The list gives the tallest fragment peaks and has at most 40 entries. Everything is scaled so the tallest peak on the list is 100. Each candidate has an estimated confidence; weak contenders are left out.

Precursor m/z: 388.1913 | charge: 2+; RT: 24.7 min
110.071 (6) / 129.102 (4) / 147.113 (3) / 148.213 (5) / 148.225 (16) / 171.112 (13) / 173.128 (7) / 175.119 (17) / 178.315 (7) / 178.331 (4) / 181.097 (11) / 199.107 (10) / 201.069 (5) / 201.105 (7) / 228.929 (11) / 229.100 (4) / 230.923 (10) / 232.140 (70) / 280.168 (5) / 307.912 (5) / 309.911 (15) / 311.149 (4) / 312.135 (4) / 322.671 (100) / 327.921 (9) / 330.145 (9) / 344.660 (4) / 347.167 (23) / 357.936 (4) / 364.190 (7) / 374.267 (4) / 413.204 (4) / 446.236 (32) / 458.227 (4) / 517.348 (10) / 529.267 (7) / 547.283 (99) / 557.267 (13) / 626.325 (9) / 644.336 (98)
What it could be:
  MPTVDGR: very high
Formula: C31H54N10O11S
Error: -1.8 ppm
Explained intensity: 76%
Cleavages seen: 6 of 6
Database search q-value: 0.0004
Source protein: Proteophosphoglycan ppg4 (FGENESH: predicted gene_1.600, A0A0K3C508)
Protein positions: 101-107
Organism: Rhodotorula toruloides
Order not shown by the fragments: none
Ions assigned: y1 = 175.119; y2 = 232.140; y3 = 347.167; y4 = 446.236; y5 = 547.283; y6 = 644.336; y6^2 = 322.671; b2 = 229.100; b3 = 330.145; y5-H2O = 529.267; y6-H2O = 626.325; b3-H2O = 312.135; a2 = 201.105; int(PT-CO) = 171.112; int(PT-H2O) = 181.097; int(PT) = 199.107; int(PTVD) = 413.204

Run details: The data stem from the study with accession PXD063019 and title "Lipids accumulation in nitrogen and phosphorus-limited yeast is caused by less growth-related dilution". Organisms in this study: Yarrowia lipolytica and Rhodotorula toruloides. Recorded for this sample: strain: IFO0880; material: cells; method: label-free data-dependent acquisition, Orbitrap Fusion Lumos. Proteins were cut into peptides with trypsin. Fragment ions were generated by HCD.